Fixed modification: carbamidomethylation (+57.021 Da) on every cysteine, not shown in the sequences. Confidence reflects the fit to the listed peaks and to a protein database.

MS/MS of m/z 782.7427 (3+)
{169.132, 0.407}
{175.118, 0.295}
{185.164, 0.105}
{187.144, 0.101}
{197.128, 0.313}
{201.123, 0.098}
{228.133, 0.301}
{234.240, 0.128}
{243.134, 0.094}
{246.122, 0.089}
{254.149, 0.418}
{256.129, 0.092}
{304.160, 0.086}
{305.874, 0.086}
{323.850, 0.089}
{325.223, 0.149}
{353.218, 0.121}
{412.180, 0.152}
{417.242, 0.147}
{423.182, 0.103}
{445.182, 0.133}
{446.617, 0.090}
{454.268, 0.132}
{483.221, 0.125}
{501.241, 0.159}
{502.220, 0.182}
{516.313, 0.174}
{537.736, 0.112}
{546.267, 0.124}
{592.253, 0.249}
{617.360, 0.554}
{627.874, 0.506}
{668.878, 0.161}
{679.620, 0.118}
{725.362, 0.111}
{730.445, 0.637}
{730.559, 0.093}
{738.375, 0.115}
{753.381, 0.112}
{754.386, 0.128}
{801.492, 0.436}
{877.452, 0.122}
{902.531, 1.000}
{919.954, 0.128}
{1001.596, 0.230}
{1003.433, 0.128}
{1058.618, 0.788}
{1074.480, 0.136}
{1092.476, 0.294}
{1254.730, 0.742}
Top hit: VQGCFPSSASAPVGVTALTVLER - 0.99
Chemical formula: C102H168N28O33S
Matched intensity: 70%
Bonds covered: 13 of 22
Species: Homo sapiens
Marked peaks: [(169.13, "int PV-CO"), (175.12, "y1"), (197.13, "int PV"), (201.12, "int VT"), (228.13, "b2"), (243.13, "int LE"), (254.15, "int PVG"), (256.13, "int SAP"), (304.16, "y2"), (353.22, "int PVGV"), (417.24, "y3"), (445.18, "b4"), (454.27, "int PVGVT"), (516.31, "y4"), (592.25, "b5"), (617.36, "y5"), (627.87, "y12++"), (730.45, "y6"), (902.53, "y8"), (1001.60, "y9"), (1003.43, "b10-H2O"), (1058.62, "y10"), (1092.48, "b11"), (1254.73, "y12")]

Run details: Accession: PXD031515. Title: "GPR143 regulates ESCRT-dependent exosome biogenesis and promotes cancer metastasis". Sample: Homo sapiens. Which instrument? Q Exactive.